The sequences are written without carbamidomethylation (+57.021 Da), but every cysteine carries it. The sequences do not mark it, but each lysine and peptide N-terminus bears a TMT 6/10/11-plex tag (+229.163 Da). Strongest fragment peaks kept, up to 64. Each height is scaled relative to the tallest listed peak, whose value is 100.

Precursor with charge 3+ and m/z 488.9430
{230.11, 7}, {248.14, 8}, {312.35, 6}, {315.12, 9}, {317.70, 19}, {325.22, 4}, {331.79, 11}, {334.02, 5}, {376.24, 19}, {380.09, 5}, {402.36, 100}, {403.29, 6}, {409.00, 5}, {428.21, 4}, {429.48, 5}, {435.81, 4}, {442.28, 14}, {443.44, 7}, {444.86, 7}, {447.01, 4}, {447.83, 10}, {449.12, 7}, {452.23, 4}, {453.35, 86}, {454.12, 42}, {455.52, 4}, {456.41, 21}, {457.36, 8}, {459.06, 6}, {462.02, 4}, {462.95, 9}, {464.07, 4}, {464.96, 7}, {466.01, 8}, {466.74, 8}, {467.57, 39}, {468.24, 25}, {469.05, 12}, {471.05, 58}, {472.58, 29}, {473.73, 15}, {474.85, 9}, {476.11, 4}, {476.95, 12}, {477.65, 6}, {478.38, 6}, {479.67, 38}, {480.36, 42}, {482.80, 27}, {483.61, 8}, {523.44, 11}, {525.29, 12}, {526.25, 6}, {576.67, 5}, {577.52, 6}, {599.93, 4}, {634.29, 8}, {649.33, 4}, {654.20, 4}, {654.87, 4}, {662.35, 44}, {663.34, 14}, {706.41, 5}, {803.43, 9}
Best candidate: SHAHPGCLK
Match probability: 0.95
Other contenders: nothing close
Mods: only the fixed ones | Chemical formula: C58[13C]8H107N17[15N]2O16S | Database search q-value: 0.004 | From protein: PHD finger protein 3 (PHF3, Q92576) | Position in protein: 600-608 | Species: Homo sapiens | Measured neutral mass: 1463.807 Da | Residues whose order the peaks leave open: S1-A3, C7-L8
Labelled peaks: 331.79 b4(2+), 376.24 y1, 402.36 y5(2+), 471.05 y6(2+), 479.67 b7-H2O(2+), 525.29 b3, 649.33 y3, 662.35 b4, 663.34 b4 13C, 706.41 y4, 803.43 y5

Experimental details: Material from Homo sapiens was analysed. Peptides were produced with trypsin as the protease. The instrument in this experiment was Orbitrap Fusion; ions were fragmented by CID. Expect fragment mass errors of up to 0.5 m/z.